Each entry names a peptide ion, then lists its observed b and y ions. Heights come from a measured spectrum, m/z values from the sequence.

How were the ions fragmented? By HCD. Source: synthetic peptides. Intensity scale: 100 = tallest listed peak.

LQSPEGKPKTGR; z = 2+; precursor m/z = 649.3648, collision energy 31
175.12 → 3 (y_1)
242.15 → 41 (b_2)
329.18 → 23 (b_3)
333.19 → 4 (y_3)
485.28 → 68 (y_9²⁺)
528.79 → 100 (y_10²⁺)
555.28 → 4 (b_5)
558.34 → 42 (y_5)
592.82 → 12 (y_11²⁺)
686.43 → 5 (y_6)
743.45 → 16 (y_7)
872.49 → 6 (y_8)
969.55 → 55 (y_9)
1056.58 → 60 (y_10)

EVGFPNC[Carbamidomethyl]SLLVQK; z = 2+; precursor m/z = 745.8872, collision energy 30
147.11 → 5 (y_1)
229.12 → 13 (b_2)
275.17 → 9 (y_2)
286.14 → 25 (b_3)
374.24 → 10 (y_3)
433.21 → 3 (b_4)
487.32 → 11 (y_4)
529.79 → 61 (y_9²⁺)
600.41 → 4 (y_5)
603.32 → 6 (y_10²⁺)
687.44 → 7 (y_6)
847.47 → 11 (y_7)
961.51 → 11 (y_8)
1058.57 → 100 (y_9)
1205.63 → 2 (y_10)
1262.66 → 13 (y_11)

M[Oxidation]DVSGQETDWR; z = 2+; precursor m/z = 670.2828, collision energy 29
175.12 → 6 (y_1)
263.07 → 47 (b_2)
361.20 → 42 (y_2)
362.14 → 45 (b_3)
449.17 → 6 (b_4)
476.23 → 4 (y_3)
539.25 → 1 (y_9²⁺)
577.27 → 10 (y_4)
634.25 → 2 (b_6)
706.32 → 14 (y_5)
763.29 → 1 (b_7)
834.37 → 9 (y_6)
891.40 → 38 (y_7)
978.43 → 100 (y_8)
1077.50 → 21 (y_9)
1192.52 → 7 (y_10)

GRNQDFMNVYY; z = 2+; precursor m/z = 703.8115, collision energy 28
182.08 → 18 (y_1)
328.17 → 1 (b_3)
345.14 → 77 (y_2)
359.67 → 2 (b_6²⁺)
425.19 → 5 (b_7²⁺)
444.21 → 3 (y_3)
456.23 → 2 (b_4)
482.21 → 28 (b_8²⁺)
531.74 → 52 (b_9²⁺)
571.26 → 13 (b_5)
613.27 → 4 (b_10²⁺)
718.33 → 13 (b_6)
836.36 → 2 (y_6)
849.37 → 18 (b_7)
963.41 → 57 (b_8)
1062.48 → 100 (b_9)
1225.54 → 11 (b_10)

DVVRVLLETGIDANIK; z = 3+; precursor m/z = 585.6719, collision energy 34
147.11 → 24 (y_1)
215.10 → 29 (b_2)
235.64 → 5 (b_4²⁺)
260.20 → 16 (y_2)
285.17 → 13 (b_5²⁺)
314.17 → 2 (b_3)
337.20 → 13 (y_6²⁺)
341.72 → 14 (b_6²⁺)
365.71 → 1 (y_7²⁺)
374.24 → 16 (y_3)
398.26 → 7 (b_7²⁺)
416.23 → 13 (y_8²⁺)
445.28 → 39 (y_4)
470.27 → 18 (b_4)
513.30 → 4 (b_9²⁺)
560.30 → 100 (y_5)
569.34 → 42 (b_5)
673.39 → 29 (y_6)
682.42 → 74 (b_6)
721.42 → 3 (y_13²⁺)
730.41 → 66 (y_7)
770.96 → 21 (y_14²⁺)
795.51 → 57 (b_7)
831.46 → 38 (y_8)
924.55 → 41 (b_8)
960.50 → 10 (y_9)
1025.60 → 4 (b_9)
1073.58 → 3 (y_10)
1082.62 → 13 (b_10)

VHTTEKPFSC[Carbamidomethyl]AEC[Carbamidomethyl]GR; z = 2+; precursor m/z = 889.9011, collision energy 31
175.12 → 4 (y_1)
237.13 → 49 (b_2)
338.18 → 19 (b_3)
392.17 → 6 (y_3)
439.23 → 3 (b_4)
568.27 → 18 (b_5)
696.37 → 13 (b_6)
752.28 → 3 (y_6)
771.84 → 21 (y_13²⁺)
839.31 → 6 (y_7)
840.37 → 24 (y_14²⁺)
986.38 → 6 (y_8)
1083.43 → 100 (y_9)
1211.53 → 20 (y_10)
1340.57 → 10 (y_11)
1441.62 → 19 (y_12)
1542.67 → 25 (y_13)

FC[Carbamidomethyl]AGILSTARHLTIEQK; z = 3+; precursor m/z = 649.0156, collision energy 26
147.11 → 3 (y_1)
275.17 → 4 (y_2)
308.11 → 24 (b_2)
379.14 → 6 (b_3)
404.21 → 2 (y_3)
436.16 → 3 (b_4)
517.30 → 1 (y_4)
549.25 → 3 (b_5)
598.84 → 2 (y_10²⁺)
618.35 → 3 (y_5)
642.36 → 9 (y_11²⁺)
664.35 → 2 (b_12²⁺)
698.90 → 22 (y_12²⁺)
714.87 → 2 (b_13²⁺)
755.44 → 6 (y_13²⁺)
783.95 → 38 (y_14²⁺)
819.47 → 100 (y_15²⁺)
835.94 → 4 (b_15²⁺)
899.49 → 17 (y_16²⁺)

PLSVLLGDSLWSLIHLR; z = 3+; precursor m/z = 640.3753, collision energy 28
175.12 → 33 (y_1)
211.14 → 57 (b_2)
288.20 → 19 (y_2)
298.18 → 33 (b_3)
369.73 → 10 (y_6²⁺)
397.24 → 24 (b_4)
425.26 → 52 (y_3)
462.77 → 19 (y_7²⁺)
510.33 → 24 (b_5)
519.32 → 10 (y_8²⁺)
538.35 → 57 (y_4)
620.35 → 5 (y_10²⁺)
623.41 → 24 (b_6)
648.86 → 38 (y_11²⁺)
651.43 → 33 (y_5)
705.40 → 62 (y_12²⁺)
738.46 → 100 (y_6)
761.94 → 43 (y_13²⁺)
811.47 → 14 (y_14²⁺)
854.99 → 86 (y_15²⁺)
882.49 → 19 (b_9)
924.54 → 81 (y_7)
995.58 → 10 (b_10)
1037.63 → 10 (y_8)
1124.66 → 14 (y_9)
1296.71 → 29 (y_11)

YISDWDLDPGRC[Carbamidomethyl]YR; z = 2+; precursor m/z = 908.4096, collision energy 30
175.12 → 3 (y_1)
277.15 → 6 (b_2)
364.19 → 1 (b_3)
479.21 → 4 (b_4)
498.21 → 3 (y_3)
518.75 → 16 (y_8²⁺)
665.29 → 4 (b_5)
669.31 → 31 (y_10²⁺)
770.34 → 1 (y_12²⁺)
780.32 → 7 (b_6)
808.39 → 100 (y_6)
893.40 → 3 (b_7)
1008.43 → 19 (b_8)
1036.50 → 1 (y_8)

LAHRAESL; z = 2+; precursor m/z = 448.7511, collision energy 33
110.07 → 15 (H immonium)
132.10 → 22 (y_1)
185.13 → 13 (b_2)
219.13 → 23 (y_2)
239.65 → 4 (b_4²⁺)
275.17 → 2 (b_5²⁺)
322.19 → 5 (b_3)
339.69 → 18 (b_6²⁺)
348.18 → 5 (y_3)
356.69 → 100 (y_6²⁺)
383.20 → 19 (b_7²⁺)
392.21 → 52 (y_7²⁺)
478.29 → 6 (b_4)
549.33 → 2 (b_5)
575.31 → 34 (y_5)
678.37 → 19 (b_6)
712.37 → 92 (y_6)
765.40 → 12 (b_7)
783.41 → 72 (y_7)

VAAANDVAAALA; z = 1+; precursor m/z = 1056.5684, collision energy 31
242.15 → 39 (b_3)
313.19 → 41 (b_4)
427.23 → 20 (b_5)
542.26 → 100 (b_6)
641.33 → 45 (b_7)
712.36 → 46 (b_8)
783.40 → 34 (b_9)
854.44 → 29 (b_10)

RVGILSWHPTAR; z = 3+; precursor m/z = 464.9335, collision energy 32
175.12 → 7 (y_1)
222.63 → 6 (y_4²⁺)
246.16 → 2 (y_2)
291.16 → 10 (y_5²⁺)
347.20 → 5 (y_3)
426.28 → 4 (b_4)
444.26 → 100 (y_4)
475.27 → 3 (b_8²⁺)
539.37 → 7 (b_5)
581.32 → 11 (y_5)
626.40 → 19 (b_6)
812.48 → 25 (b_7)
854.43 → 2 (y_7)
949.54 → 2 (b_8)